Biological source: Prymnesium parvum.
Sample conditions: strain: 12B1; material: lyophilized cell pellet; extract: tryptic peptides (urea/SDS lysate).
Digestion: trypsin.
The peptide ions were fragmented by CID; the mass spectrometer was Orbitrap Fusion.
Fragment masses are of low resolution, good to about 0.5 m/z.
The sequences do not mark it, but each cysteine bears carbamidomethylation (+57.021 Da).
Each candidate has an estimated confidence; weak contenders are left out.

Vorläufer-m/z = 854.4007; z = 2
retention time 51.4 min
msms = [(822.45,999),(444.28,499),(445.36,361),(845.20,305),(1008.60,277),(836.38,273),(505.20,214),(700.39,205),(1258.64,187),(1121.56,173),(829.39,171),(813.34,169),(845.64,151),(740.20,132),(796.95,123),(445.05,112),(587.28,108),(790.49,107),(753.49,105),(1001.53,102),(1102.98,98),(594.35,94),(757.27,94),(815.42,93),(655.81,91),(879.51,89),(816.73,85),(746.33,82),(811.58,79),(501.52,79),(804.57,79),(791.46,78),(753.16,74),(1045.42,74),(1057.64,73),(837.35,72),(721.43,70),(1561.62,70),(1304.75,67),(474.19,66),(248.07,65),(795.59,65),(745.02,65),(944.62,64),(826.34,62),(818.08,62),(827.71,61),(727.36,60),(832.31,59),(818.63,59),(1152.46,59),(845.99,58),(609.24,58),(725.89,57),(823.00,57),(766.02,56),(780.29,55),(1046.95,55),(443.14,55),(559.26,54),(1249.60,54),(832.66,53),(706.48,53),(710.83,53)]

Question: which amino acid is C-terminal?
Lysine [K].

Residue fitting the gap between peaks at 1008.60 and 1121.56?
Observed 112.96, residue mass 113.08, matched to leucine or isoleucine (L/I).

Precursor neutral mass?
1706.787 Da, i.e. (m/z − 1.00728) × 2.

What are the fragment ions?
y2 248.07; y5 or y9++ 505.20; a5 559.26; b5 587.28; b6 700.39; y13++ 753.49; b7 829.39; parent-H2O++ 845.20; y8 879.51; y9 1008.60; y10 1121.56; y11 1258.64; b14 1561.62

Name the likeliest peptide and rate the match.
- TTCSHIENM[Oxidation]ITGVTK: 99%